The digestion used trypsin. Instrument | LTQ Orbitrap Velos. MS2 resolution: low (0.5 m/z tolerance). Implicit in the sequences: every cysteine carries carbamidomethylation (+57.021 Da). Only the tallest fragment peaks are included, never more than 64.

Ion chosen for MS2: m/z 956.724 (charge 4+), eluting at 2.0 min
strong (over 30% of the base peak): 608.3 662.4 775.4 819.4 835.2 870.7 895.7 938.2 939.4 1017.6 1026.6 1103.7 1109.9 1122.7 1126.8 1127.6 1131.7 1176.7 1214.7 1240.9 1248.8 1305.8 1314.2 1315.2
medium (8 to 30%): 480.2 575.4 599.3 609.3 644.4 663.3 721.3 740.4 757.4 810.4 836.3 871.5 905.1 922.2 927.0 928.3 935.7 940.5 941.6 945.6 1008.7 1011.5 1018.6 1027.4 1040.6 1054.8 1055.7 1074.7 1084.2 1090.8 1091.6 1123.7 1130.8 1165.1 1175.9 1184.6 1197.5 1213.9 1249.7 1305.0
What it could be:
- GPVLILNDTFGALSCALAEHSPYSIGDSYLSELGTR: fairly confident, 90%
Theoretical neutral mass: 3822.8775 Da
Matched intensity: 18%
Bond coverage: 8 of 35
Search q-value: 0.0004
Stretches of unproven order: G1-I5, L6-H20, P22-I25, G26-S28, E32-R36
Assignments: 480.2 is b(5), 575.4 is y(5), 599.3 is y(11)^2, 644.4 is y(6)-H2O, 662.4 is y(6), 663.3 is y(6)+i, 757.4 is y(7)-H2O, 775.4 is y(7), 938.2 is y(8), 1040.6 is b(20)^2, 1084.2 is b(21)^2, 1197.5 is y(11), 1213.9 is y(22)^2 or b(23)^2